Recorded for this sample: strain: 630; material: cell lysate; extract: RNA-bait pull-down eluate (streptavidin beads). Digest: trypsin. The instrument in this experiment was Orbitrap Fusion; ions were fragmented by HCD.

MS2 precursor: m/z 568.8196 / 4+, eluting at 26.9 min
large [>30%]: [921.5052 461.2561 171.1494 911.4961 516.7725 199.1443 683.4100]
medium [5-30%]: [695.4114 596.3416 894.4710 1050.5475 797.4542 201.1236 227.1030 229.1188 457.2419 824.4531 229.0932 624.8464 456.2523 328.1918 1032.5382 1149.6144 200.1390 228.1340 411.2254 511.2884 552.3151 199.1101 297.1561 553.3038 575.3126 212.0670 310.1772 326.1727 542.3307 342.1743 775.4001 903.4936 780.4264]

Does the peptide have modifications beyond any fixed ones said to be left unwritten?
No.

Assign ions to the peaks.
- y2, 310.18
- y3, 411.23
- y5, 596.34
- y6, 695.41
- y7, 824.45
- y8, 921.51
- y8²⁺, 461.26
- y9, 1050.55
- y10, 1149.61
- y10²⁺, 575.31
- y11²⁺, 624.85
- b2, 200.14
- b4, 457.24
- b6, 683.41
- b7, 797.45
- b8, 911.50
- b8²⁺, 456.25
- y8-H2O, 903.49
- y9-H2O, 1032.54
- y9-H2O²⁺, 516.77
- b5-H2O, 552.32
- b5-NH3, 553.30
- b7-NH3, 780.43
- b8-NH3, 894.47
- internal VV-CO, 171.15
- internal EP-CO, 199.11
- internal VV, 199.14
- internal VE-CO, 201.12
- internal EP, 227.10
- internal IN, 228.13
- internal NN, 229.09
- internal VE, 229.12
- internal VEP, 326.17
- internal PEVGK, 511.29

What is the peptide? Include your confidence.
1. KAQELINNIVVEPEVGKTYK, 0.99

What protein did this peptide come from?
Polyribonucleotide nucleotidyltransferase (pnp, Q18BI4), residues 609 to 628.

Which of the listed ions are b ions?
b2, b4, b6, b7 and b8.

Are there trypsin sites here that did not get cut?
The sequence shows 2: after K1 and K17.